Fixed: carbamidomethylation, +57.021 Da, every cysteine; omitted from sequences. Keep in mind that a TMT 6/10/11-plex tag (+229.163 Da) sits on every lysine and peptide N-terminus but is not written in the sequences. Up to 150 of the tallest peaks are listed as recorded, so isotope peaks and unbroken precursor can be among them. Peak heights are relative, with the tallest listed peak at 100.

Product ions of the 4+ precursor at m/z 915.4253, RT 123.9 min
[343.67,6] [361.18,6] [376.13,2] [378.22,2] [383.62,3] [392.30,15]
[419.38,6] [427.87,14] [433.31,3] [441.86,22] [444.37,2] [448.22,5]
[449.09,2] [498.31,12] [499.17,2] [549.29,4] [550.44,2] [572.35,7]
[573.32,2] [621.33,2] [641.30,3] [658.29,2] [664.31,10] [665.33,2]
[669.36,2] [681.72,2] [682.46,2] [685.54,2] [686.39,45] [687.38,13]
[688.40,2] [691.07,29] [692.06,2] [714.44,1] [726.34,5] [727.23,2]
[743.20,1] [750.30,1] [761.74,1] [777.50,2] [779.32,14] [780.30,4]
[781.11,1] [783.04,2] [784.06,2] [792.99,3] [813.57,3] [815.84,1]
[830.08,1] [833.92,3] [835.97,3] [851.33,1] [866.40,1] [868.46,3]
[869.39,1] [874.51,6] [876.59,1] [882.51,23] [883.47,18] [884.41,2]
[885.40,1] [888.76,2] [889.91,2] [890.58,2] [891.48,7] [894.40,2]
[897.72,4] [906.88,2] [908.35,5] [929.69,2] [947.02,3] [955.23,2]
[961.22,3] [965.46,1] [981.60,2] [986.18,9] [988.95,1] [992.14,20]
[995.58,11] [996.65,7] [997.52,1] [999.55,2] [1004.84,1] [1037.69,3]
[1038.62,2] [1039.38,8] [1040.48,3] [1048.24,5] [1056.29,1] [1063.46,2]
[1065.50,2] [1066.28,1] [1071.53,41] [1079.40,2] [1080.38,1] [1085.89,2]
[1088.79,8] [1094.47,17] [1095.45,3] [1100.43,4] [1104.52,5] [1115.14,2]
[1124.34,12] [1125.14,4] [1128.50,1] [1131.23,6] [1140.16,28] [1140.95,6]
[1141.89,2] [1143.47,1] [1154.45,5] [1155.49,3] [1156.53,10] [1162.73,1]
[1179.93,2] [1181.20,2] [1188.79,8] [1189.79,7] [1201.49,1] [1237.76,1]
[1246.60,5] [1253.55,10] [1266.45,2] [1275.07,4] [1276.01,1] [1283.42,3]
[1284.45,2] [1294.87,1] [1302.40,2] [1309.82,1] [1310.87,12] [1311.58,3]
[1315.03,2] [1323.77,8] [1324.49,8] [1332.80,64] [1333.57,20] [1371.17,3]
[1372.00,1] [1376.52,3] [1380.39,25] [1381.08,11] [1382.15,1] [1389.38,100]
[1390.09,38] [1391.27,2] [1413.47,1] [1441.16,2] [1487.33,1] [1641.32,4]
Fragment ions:
| m/z | ion |
|---|---|
| 361.18 | y2 |
| 448.22 | y3 |
| 549.29 | y4 |
| 664.31 | y5 |
| 779.32 | y6 |
| 908.35 | y7 |
| 1039.38 | y8 |
| 1154.45 | y9 |
| 1283.42 | y10 |
| 947.02 | y16++ |
| 1104.52 | y19++ |
| 1140.16 | y20++ |
| 1246.60 | y22++ |
| 1275.07 | y23++ |
| 1332.80 | y24++ |
| 1389.38 | y25++ |
| 992.14 | y27+++ |
| 572.35 | b3 |
| 686.39 | b4 |
| 392.30 | b5++ |
| 882.51 | b6 |
| 441.86 | b6++ |
| 995.58 | b7 |
| 498.31 | b7++ |
| 691.07 | b11++ |
| 1088.79 | b19++ |
| 1124.34 | b20++ |
| 1188.79 | b21++ |
| 1310.87 | b23++ |
| 1323.77 | y24-H2O++ |
| 449.09 | y3 isotope |
| 550.44 | y4 isotope |
| 573.32 | b3 isotope |
| 665.33 | y5 isotope |
| 687.38 | b4 isotope |
| 780.30 | y6 isotope |
| 996.65 | b7 isotope |
| 1040.48 | y8 isotope |
| 1155.49 | y9 isotope |
| 1284.45 | y10 isotope |
Putative peptide: ITQNPVIN(+0.98)GNVALSDGHNTAEEDMEDDTSWR (confidence 0.90)
Modified residues: deamidation on N8
Calculated monoisotopic mass: 3657.6692 Da
Precursor mass error: +0.8 ppm
Matched intensity: 55%
Bonds covered: 21 of 30
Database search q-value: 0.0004
Precursor neutral mass: 3657.672 Da

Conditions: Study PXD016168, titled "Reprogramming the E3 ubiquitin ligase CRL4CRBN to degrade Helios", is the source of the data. Species: Homo sapiens. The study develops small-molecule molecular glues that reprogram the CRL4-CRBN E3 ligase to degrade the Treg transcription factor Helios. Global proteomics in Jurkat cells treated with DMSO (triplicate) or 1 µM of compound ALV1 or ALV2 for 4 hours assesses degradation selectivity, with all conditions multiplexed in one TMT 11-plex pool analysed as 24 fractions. Sample conditions: run type: fraction series; strain: Jurkat; material: cells; health: T-cell acute lymphoblastic leukemia cell line; time: 4 hours; tmt channels: vehicle (DMSO) x3, ALV1 1 µM, ALV2 1 µM; fraction: 5. For digestion, trypsin was used. Tandem mass spectra were obtained on Orbitrap Fusion Lumos by means of CID fragmentation. Fragment masses are of low resolution, good to about 0.5 m/z.